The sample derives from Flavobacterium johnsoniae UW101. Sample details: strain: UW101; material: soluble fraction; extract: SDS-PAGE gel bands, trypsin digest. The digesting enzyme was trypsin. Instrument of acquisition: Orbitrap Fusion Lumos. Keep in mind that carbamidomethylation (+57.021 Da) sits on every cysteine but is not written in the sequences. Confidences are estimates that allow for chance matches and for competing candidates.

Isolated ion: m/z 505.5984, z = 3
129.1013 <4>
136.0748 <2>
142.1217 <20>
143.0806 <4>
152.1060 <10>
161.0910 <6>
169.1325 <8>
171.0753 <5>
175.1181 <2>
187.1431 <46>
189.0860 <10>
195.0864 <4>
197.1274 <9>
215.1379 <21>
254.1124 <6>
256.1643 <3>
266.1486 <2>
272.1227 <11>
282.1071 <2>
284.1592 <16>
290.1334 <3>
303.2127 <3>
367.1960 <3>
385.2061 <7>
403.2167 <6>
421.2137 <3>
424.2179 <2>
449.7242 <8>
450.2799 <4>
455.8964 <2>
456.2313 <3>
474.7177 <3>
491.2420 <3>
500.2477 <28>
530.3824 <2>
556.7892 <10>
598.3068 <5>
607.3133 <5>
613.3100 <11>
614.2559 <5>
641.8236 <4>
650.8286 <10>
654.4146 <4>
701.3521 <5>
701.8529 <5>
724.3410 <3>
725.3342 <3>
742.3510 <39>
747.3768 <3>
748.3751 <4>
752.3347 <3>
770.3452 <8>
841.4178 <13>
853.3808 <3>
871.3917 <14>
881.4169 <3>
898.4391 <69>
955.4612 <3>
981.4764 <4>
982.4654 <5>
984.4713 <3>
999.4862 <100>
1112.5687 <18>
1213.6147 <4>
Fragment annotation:
* 999.4862 = y8
* 898.4391 = y7
* 187.1431 = a2
* 742.3510 = y5
* 500.2477 = y8^2
* 215.1379 = b2
* 1112.5687 = y9
* 284.1592 = b3-H2O
* 841.4178 = y6
* 272.1227 = internal TST-H2O
* 613.3100 = y4
* 189.0860 = internal TS
* 650.8286 = y11^2
* 556.7892 = y9^2
* 197.1274 = b2-H2O
* 449.7242 = y7^2
* 385.2061 = b4-H2O
* 161.0910 = internal TS-CO
* 403.2167 = b4
* 701.8529 = y12^2 M+1
* 598.3068 = y10-H2O^2
* 171.0753 = internal TS-H2O
* 982.4654 = y8-NH3
* 607.3133 = y10^2
* 701.3521 = y12^2
* 981.4764 = y8-H2O
* 450.2799 = y3
* 1213.6147 = y10
* 641.8236 = y11-H2O^2
* 129.1013 = y1-H2O
* 724.3410 = y5-H2O
* 881.4169 = y7-NH3
* 421.2137 = y6^2
* 290.1334 = internal TST
* 303.2127 = y2
* 491.2420 = y8-H2O^2
Best hit: LTSTITGVEM[+31.9898]FRK - 90%
Elemental formula: C65H111N17O22S
Theoretical neutral mass: 1513.7810 Da
Bonds covered: 11 of 12
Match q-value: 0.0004
Source protein: Elongation factor Tu (tuf, A5FIJ9)
Protein positions: 253-265
Taxon: Flavobacterium johnsoniae
Observed mass: 1513.773 Da
Residues the ladder does not order: R12-K13